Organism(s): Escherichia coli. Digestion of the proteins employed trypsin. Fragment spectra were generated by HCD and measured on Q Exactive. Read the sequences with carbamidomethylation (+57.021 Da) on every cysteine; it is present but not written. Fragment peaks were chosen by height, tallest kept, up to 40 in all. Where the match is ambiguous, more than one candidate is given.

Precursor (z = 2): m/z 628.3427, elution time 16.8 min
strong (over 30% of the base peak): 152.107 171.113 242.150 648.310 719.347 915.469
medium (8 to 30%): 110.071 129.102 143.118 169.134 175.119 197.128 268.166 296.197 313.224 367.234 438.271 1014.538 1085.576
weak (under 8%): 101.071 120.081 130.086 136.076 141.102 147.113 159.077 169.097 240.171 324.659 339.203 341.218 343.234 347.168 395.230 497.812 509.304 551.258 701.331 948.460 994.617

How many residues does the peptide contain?
12 residues in total.

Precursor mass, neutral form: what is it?
The calculation (m/z − 1.00728) × 2 returns 1254.671 Da.

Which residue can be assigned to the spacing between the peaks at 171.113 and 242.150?
Gap of 71.037 observed, consistent with residue mass 71.037 for alanine (A).

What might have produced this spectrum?
VAAVK[Crotonyl]APGFGDR
Est. probability: 99%

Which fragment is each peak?
175.119 (y1), 347.168 (y3), 551.258 (y5), 648.310 (y6), 324.659 (y6²⁺), 719.347 (y7), 915.469 (y8), 1014.538 (y9), 1085.576 (y10), 171.113 (b2), 242.150 (b3), 341.218 (b4), 701.331 (y7-H2O), 143.118 (a2), 313.224 (a4), 141.102 (int. AP-CO), 169.097 (int. AP), 240.171 (int. K[Crotonyl]A-CO), 268.166 (int. K[Crotonyl]A), 296.197 (int. VK[Crotonyl]), 367.234 (int. AVK[Crotonyl]), 438.271 (int. AAVK[Crotonyl]), 120.081 (imm(F))

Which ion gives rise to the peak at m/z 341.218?
That's b4 at m/z 341.218, in other words the first 4 residues (VAAV), charge 1+.

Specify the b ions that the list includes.
b2, b3 and b4.